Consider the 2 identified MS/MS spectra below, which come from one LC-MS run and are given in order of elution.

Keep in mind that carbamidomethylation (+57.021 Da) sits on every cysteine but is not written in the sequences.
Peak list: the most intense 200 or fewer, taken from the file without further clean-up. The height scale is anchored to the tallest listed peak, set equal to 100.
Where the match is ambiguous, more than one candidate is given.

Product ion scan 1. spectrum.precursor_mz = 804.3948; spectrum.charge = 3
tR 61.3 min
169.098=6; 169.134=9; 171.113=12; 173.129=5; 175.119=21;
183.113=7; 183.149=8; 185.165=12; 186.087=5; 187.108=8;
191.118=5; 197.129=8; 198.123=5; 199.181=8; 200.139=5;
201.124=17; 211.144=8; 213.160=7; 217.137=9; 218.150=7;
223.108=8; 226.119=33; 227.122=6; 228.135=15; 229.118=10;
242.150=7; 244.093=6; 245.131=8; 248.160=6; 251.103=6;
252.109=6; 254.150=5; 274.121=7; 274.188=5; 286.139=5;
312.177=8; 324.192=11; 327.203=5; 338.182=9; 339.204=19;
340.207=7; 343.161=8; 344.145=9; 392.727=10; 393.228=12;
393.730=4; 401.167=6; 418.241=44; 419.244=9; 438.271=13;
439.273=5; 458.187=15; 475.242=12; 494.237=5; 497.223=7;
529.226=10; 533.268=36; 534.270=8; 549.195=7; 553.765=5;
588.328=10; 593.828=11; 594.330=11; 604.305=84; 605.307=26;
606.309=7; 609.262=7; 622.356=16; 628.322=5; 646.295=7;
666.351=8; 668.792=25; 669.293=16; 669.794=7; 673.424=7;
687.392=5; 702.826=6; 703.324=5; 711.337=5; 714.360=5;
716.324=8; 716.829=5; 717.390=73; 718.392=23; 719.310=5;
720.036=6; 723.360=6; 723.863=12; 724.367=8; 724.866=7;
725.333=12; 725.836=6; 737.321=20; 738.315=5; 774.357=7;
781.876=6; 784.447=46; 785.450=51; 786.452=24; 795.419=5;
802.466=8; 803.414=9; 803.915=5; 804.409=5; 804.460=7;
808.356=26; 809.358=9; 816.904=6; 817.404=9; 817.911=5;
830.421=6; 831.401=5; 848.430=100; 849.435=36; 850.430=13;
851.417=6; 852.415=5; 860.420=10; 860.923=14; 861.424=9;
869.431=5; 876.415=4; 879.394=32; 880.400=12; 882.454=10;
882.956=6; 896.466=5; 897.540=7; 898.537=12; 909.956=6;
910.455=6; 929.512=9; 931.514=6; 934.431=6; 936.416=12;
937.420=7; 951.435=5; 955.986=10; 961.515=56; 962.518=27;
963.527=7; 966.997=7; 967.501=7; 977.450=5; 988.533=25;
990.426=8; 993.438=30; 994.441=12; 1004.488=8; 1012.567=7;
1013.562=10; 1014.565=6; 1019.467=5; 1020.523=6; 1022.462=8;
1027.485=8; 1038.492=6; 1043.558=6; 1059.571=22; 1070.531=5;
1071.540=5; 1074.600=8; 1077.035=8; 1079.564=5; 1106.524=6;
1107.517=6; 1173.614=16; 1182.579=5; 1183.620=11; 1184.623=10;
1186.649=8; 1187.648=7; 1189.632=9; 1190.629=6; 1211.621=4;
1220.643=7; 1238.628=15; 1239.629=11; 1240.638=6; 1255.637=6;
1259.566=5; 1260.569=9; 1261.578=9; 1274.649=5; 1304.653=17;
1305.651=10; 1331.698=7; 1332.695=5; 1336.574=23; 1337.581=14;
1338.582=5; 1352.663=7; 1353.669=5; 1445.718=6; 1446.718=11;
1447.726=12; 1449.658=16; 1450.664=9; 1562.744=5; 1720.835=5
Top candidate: GGHLEDGAAAGGLDDLLMLADGSVR picked at isotope +1 98%
Mods: none
Monoisotopic mass: 2409.1594 Da
Order taken from the database: G1-H3, L4-E5, G7-A8, G22-S23
Interpreted peaks: 169.098 (int(SV-H2O)) | 171.113 (int(GL)) | 175.119 (y1+) | 186.087 (int(AGG)) | 187.108 (int(SV)) | 201.124 (int(LD-CO)) | 217.137 (int(LM-CO)) | 228.135 (int(GGL)) | 229.118 (int(LD)) | 244.093 (int(DGA)) | 245.131 (int(LM)) | 252.109 (b3+) | 274.188 (y2+) | 286.139 (int(GLD)) | 343.161 (int(GGLD)) | 344.145 (int(LDD)) | 401.167 (int(GLDD)) | 418.241 (y4+) | 419.244 (y4+ isotope) | 494.237 (b5+) | 497.223 (b12++) | 533.268 (y5+) | 534.270 (y5+ isotope) | 553.765 (b13++) | 604.305 (y6+) | 605.307 (y6+ isotope) | 606.309 (y6+ 2nd isotope) | 609.262 (b6+) | 668.792 (b15++) | 669.293 (b15++ isotope) | 669.794 (b15++ 2nd isotope) | 716.324 (b16-H2O++) | 716.829 (b16-H2O++ isotope) | 717.390 (y7+) | 718.392 (y7+ isotope) | 719.310 (b8-H2O+) | 725.333 (b16++) | 725.836 (b16++ isotope) | 737.321 (b8+) | 781.876 (b17++) | 808.356 (b9+) | 809.358 (b9+ isotope) | 830.421 (y8-H2O+) | 831.401 (y8-NH3+) | 848.430 (y8+) | 849.435 (y8+ isotope) | 850.430 (y8+ 2nd isotope) | 879.394 (b10+) | 880.400 (b10+ isotope) | 936.416 (b11+) | 937.420 (b11+ isotope) | 961.515 (y9+) | 962.518 (y9+ isotope) | 963.527 (y9+ 2nd isotope) | 993.438 (b12+) | 994.441 (b12+ isotope) | 1074.600 (y10+) | 1106.524 (b13+) | 1189.632 (y11+) | 1190.629 (y11+ isotope) | 1304.653 (y12+) | 1305.651 (y12+ isotope) | 1336.574 (b15+) | 1337.581 (b15+ isotope) | 1338.582 (b15+ 2nd isotope) | 1449.658 (b16+) | 1450.664 (b16+ isotope) | 1562.744 (b17+)

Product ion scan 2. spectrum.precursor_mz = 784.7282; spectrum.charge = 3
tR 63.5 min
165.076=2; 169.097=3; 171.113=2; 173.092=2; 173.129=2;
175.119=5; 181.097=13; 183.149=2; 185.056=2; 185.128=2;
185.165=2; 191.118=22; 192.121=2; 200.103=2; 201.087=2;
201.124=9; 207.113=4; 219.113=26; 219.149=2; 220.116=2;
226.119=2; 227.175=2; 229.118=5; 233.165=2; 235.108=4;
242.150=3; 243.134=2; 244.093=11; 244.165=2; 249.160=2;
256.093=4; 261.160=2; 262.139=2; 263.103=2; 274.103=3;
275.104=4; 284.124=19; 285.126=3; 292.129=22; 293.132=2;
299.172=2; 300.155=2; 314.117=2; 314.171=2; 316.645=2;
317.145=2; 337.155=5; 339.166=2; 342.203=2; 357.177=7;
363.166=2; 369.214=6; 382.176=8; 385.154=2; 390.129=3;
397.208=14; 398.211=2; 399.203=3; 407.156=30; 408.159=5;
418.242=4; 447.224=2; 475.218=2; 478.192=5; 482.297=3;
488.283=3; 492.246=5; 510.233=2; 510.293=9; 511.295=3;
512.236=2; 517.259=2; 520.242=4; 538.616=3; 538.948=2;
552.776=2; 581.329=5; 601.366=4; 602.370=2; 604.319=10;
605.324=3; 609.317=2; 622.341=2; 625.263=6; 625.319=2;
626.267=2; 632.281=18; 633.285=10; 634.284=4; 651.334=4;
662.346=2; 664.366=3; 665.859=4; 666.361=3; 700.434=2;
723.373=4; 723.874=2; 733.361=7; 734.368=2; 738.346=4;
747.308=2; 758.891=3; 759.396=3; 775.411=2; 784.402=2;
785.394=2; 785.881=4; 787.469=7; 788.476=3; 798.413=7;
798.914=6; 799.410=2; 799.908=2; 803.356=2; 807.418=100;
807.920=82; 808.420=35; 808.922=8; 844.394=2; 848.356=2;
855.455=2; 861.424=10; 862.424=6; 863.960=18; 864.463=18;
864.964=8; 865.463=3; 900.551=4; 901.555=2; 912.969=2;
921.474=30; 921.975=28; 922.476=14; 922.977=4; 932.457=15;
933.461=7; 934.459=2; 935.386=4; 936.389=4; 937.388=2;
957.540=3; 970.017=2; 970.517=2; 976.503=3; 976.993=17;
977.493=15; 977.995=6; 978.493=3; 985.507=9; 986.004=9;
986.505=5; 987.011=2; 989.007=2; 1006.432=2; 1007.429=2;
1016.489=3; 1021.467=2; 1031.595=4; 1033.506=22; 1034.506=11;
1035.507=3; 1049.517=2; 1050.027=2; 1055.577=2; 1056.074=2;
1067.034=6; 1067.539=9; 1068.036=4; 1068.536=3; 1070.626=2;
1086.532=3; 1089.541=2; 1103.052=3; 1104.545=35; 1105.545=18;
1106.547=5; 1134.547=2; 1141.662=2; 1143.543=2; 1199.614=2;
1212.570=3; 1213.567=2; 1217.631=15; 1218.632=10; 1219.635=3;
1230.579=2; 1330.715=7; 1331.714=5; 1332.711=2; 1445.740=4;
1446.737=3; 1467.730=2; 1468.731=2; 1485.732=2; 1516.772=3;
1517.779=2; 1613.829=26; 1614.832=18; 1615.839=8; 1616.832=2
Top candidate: FAYQDIPADLLATAQEWRDK picked at isotope +1 99%
Mods: none
Monoisotopic mass: 2350.1594 Da
Order taken from the database: F1-A2, D19-K20
Interpreted peaks: 169.097 (int(PA)) | 173.092 (int(AT)) | 185.128 (int(LA)) | 191.118 (a2+) | 192.121 (a2+ isotope) | 200.103 (int(AQ)) | 201.124 (int(DI-CO)) | 207.113 (int(AY-CO)) | 219.113 (b2+) | 220.116 (b2+ isotope) | 227.175 (int(LL)) | 229.118 (int(DI)) | 235.108 (int(AY)) | 244.093 (int(QD)) | 262.139 (y2+) | 284.124 (int(PAD)) | 285.126 (int(PAD) isotope) | 292.129 (int(YQ)) | 293.132 (int(YQ) isotope) | 300.155 (int(ADL)) | 342.203 (int(DLL)) | 357.177 (int(QDI)) | 363.166 (int(AYQ)) | 382.176 (b3+) | 397.208 (int(DIPA)) | 398.211 (int(DIPA) isotope) | 407.156 (int(YQD)) | 408.159 (int(YQD) isotope) | 418.242 (y3+) | 478.192 (int(AYQD)) | 510.233 (b4+) | 510.293 (int(PADLL)) | 511.295 (int(PADLL) isotope) | 517.259 (y8++) | 520.242 (int(YQDI)) | 552.776 (y9++) | 581.329 (int(PADLLA)) | 604.319 (y4+) | 605.324 (y4+ isotope) | 609.317 (y10++) | 625.263 (b5+) | 626.267 (b5+ isotope) | 665.859 (y11++) | 666.361 (y11++ isotope) | 723.373 (y12++) | 723.874 (y12++ isotope) | 733.361 (y5+) | 734.368 (y5+ isotope) | 738.346 (b6+) | 758.891 (y13++) | 759.396 (y13++ isotope) | 798.413 (y14-H2O++) | 798.914 (y14-H2O++ isotope) | 799.410 (y14-H2O++ 2nd isotope) | 799.908 (y14-H2O++ 3rd isotope) | 807.418 (y14++) | 807.920 (y14++ isotope) | 808.420 (y14++ 2nd isotope) | 808.922 (y14++ 3rd isotope) | 844.394 (y6-NH3+) | 861.424 (y6+) | 862.424 (y6+ isotope) | 863.960 (y15++) | 864.463 (y15++ isotope) | 864.964 (y15++ 2nd isotope) | 865.463 (y15++ 3rd isotope) | 912.969 (y16-NH3++) | 921.474 (y16++) | 921.975 (y16++ isotope) | 922.476 (y16++ 2nd isotope) | 922.977 (y16++ 3rd isotope) | 932.457 (y7+) | 933.461 (y7+ isotope) | 934.459 (y7+ 2nd isotope) | 976.503 (y17-H2O++) | 976.993 (y17-NH3++) | 977.493 (y17-NH3++ isotope) | 977.995 (y17-NH3++ 2nd isotope) | 978.493 (y17-NH3++ 3rd isotope) | 985.507 (y17++) | 986.004 (y17++ isotope) | 986.505 (y17++ 2nd isotope) | 987.011 (y17++ 3rd isotope) | 1016.489 (y8-NH3+) | 1021.467 (b9+) | 1033.506 (y8+) | 1034.506 (y8+ isotope) | 1035.507 (y8+ 2nd isotope) | 1067.034 (y18++) | 1067.539 (y18++ isotope) | 1068.036 (y18++ 2nd isotope) | 1068.536 (y18++ 3rd isotope) | 1086.532 (y9-H2O+) | 1104.545 (y9+) | 1105.545 (y9+ isotope) | 1106.547 (a10+) | 1134.547 (b10+) | 1199.614 (y10-H2O+) | 1217.631 (y10+) | 1218.632 (y10+ isotope) | 1219.635 (y10+ 2nd isotope) | 1330.715 (y11+) | 1331.714 (y11+ isotope) | 1332.711 (y11+ 2nd isotope) | 1445.740 (y12+) | 1446.737 (y12+ isotope) | 1516.772 (y13+) | 1517.779 (y13+ isotope) | 1613.829 (y14+) | 1614.832 (y14+ isotope) | 1615.839 (y14+ 2nd isotope) | 1616.832 (y14+ 3rd isotope)

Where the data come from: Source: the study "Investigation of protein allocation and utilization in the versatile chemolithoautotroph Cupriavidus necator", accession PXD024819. Species sampled: Cupriavidus necator H16. Conditions of this sample: strain: H16 (DSM 428); genome: GCA_000009285.2; material: whole cells; setting: chemostat steady state; medium: minimal medium, ammonium limitation (fructose carbon source); dilution rate: 0.25 per hour. The peptides come from proteins digested with trypsin. The peptide ions were fragmented by HCD; the mass spectrometer was Q Exactive HF.